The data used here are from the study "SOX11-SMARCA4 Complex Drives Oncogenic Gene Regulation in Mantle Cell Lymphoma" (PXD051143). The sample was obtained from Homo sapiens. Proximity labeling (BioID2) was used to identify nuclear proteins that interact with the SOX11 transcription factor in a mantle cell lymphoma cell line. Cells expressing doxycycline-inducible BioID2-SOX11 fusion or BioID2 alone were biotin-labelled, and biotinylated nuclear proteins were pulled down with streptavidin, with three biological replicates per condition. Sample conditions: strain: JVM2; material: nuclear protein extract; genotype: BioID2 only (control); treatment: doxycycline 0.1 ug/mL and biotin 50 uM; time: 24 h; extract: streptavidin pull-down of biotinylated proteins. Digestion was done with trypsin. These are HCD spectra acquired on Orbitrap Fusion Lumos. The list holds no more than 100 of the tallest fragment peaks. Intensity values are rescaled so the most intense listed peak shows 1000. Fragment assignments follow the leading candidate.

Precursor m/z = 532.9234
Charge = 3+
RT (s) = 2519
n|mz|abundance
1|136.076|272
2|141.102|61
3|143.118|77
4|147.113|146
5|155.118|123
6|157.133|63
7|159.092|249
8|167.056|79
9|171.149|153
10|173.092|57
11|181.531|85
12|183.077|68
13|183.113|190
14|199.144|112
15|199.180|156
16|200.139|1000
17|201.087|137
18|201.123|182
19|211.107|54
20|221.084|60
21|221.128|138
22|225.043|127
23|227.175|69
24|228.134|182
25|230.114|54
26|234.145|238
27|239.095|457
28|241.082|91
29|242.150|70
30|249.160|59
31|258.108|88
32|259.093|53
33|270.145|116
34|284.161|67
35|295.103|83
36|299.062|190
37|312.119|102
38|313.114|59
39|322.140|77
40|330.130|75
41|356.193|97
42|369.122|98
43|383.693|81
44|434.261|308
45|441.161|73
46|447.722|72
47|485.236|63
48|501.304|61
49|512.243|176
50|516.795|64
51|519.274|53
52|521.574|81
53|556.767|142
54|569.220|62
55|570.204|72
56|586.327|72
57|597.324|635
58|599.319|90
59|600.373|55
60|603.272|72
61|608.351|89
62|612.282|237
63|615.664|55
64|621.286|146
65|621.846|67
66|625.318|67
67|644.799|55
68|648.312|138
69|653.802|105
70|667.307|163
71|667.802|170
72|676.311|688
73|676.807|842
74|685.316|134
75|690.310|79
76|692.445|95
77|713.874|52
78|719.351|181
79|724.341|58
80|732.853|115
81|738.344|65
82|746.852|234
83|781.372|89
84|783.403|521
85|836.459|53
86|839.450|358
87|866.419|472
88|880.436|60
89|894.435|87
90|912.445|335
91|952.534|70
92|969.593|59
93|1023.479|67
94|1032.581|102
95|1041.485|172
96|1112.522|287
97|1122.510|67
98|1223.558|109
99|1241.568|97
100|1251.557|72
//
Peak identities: 147.113 is y1; 234.145 is y2; 434.261 is y3; 597.324 is y4; 783.403 is y5; 912.445 is y6; 1041.485 is y7; 1112.522 is y8; 556.767 is y8^2; 1241.568 is y9; 621.286 is y9^2; 228.134 is b2; 356.193 is b3; 485.236 is b4; 685.316 is b6; 383.693 is y5-17^2; 894.435 is y6-18; 447.722 is y6-18^2; 1023.479 is y7-18; 512.243 is y7-18^2; 1223.558 is y9-18; 612.282 is y9-18^2; 676.311 is y10-18^2; 676.807 is y10-17^2; 732.853 is y11-18^2; 211.107 is b2-17; 667.307 is b6-18; 200.139 is a2; 173.092 is EA-28 internal; 183.077 is EA-18 internal; 201.087 is EA internal; 230.114 is QE-28 internal; 241.082 is EE-18 internal; 242.150 is LQ internal; 258.108 is QE internal; 259.093 is EE internal; 312.119 is EAE-18 internal; 330.130 is EAE internal; 136.076 is imm(Y); 159.092 is imm(W)
Call: NLQEAEEWYK[Lactyl]SK (0.75)